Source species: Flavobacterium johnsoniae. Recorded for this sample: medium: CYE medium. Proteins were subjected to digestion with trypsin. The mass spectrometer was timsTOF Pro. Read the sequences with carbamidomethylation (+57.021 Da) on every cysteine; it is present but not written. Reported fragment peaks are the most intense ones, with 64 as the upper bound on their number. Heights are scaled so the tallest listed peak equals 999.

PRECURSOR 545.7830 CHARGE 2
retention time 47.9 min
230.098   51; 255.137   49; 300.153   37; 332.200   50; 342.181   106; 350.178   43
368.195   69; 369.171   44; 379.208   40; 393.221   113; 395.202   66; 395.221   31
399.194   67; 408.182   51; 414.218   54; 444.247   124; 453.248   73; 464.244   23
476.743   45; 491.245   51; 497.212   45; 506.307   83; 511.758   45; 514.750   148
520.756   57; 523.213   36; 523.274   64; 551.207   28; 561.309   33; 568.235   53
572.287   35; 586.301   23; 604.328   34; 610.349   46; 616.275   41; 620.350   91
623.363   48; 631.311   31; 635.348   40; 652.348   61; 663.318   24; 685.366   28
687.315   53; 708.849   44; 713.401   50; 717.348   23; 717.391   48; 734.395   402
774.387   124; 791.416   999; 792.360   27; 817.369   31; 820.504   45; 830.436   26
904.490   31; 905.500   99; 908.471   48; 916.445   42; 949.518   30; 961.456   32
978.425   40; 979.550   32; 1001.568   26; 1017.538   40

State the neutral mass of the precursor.
1089.551 Da [(m/z − 1.00728) × 2].

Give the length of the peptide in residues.
10 residues long.

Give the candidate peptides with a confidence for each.
1. GEIGNNLFAR | 0.99

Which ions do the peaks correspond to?
300.153 is b3, 393.221 is y3, 399.194 is internal IGNN, 444.247 is y8-NH3++, 506.307 is y4, 568.235 is b6-NH3, 620.350 is y5, 734.395 is y6, 774.387 is y7-NH3, 791.416 is y7, 904.490 is y8, 916.445 is b9